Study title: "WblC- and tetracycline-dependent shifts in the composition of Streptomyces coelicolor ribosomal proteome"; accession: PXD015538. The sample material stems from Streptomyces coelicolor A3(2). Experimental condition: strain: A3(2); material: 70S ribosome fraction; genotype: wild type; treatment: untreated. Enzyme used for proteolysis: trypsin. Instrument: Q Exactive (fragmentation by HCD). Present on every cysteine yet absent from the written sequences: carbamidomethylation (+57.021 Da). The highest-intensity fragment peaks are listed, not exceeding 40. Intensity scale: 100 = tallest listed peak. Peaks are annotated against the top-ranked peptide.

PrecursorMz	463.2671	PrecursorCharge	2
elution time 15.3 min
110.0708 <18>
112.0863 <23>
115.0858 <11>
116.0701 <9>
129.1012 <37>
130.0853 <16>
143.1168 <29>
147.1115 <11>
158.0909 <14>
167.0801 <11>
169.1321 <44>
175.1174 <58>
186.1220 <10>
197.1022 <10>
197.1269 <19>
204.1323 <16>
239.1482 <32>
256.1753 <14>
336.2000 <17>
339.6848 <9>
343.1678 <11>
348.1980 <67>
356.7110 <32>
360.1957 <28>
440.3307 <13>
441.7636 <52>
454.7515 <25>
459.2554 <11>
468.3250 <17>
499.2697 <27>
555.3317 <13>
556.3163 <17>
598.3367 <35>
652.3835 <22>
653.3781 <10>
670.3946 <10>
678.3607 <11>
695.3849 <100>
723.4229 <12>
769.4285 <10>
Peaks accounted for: 695.3849 is y(6)-NH3+, 348.1980 is y(6)-NH3++, 175.1174 is y(1)+, 169.1321 is internal PV-CO, 598.3367 is y(5)-NH3+, 356.7110 is y(6)++, 360.1957 is y(3)+, 499.2697 is y(4)-NH3+, 454.7515 is p-NH3++, 112.0863 is R-NH3 immonium, 197.1269 is internal PV, 158.0909 is y(1)-NH3+, 256.1753 is internal VR, 343.1678 is y(3)-NH3+, 186.1220 is a(2)+
Proposed peptides: {"(carb)-GLPVRGQR": "weak, 40%"}
Measured neutral mass: 924.520 Da